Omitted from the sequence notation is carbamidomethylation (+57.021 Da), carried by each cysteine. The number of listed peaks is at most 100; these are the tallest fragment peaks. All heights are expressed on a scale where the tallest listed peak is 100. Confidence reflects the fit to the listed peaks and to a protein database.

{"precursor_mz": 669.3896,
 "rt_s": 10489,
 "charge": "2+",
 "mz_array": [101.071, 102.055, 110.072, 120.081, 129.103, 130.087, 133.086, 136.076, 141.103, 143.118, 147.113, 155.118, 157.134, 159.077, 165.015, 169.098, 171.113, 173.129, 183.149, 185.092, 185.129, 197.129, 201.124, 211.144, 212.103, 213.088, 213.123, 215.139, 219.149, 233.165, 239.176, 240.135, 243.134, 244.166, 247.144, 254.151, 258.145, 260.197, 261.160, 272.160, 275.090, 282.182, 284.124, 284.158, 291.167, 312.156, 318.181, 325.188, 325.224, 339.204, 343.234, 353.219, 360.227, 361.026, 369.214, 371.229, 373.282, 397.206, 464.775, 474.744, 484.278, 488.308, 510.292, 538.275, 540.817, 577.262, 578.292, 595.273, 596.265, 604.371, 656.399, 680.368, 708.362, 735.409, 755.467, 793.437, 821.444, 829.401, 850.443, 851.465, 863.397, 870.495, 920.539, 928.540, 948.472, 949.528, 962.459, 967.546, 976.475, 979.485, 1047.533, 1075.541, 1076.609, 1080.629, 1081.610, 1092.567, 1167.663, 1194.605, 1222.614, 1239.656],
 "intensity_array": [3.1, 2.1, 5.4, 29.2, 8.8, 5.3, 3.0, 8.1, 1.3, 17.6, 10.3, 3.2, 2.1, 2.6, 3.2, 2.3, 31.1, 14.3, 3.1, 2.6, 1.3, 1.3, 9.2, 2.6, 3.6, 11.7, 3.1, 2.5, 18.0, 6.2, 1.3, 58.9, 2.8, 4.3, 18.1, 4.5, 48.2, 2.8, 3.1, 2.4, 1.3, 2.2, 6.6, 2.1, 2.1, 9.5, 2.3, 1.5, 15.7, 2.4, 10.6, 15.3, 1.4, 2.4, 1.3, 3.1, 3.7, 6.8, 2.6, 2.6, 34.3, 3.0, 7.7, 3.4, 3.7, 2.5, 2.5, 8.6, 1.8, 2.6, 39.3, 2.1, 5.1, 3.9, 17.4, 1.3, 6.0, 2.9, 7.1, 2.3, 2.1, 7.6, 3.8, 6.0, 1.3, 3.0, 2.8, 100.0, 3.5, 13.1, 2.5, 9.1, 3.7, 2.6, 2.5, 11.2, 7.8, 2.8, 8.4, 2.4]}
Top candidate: VASLPDVPADLLK (99%)
Precursor mass error: +3.3 ppm; Bond coverage: 10 of 12; Organism: Homo sapiens; Stretches of unproven order: V1-A2, P8-A9
Marked peaks:
967.546: y9
240.135: b3-H2O
258.145: b3
656.399: y6
484.278: y9++
171.113: b2
143.118: a2
755.467: y7
353.219: b4-H2O
173.129: int. SL-CO
213.088: int. PD
343.234: a4
147.113: y1
312.156: int. PDV
201.124: int. SL
129.103: y1-H2O
595.273: int. PDVPAD
1167.663: y11
510.292: int. PADLL
870.495: y8
397.206: int. PADL
284.124: int. PAD
130.087: y1-NH3
254.151: int. ASL-H2O
373.282: y3
540.817: y10++
183.149: int. LP-CO
371.229: b4
488.308: y4
949.528: y9-H2O
260.197: y2
185.092: int. PD-CO
1080.629: y10
211.144: int. LP
159.077: int. AS
272.160: int. ASL
169.098: int. PA
369.214: int. ASLP
197.129: int. VP
141.103: int. PA-CO

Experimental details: Derived from Homo sapiens. Conditions of this sample: method: Q Exactive, LC-MS/MS. Precursor fragmentation: HCD.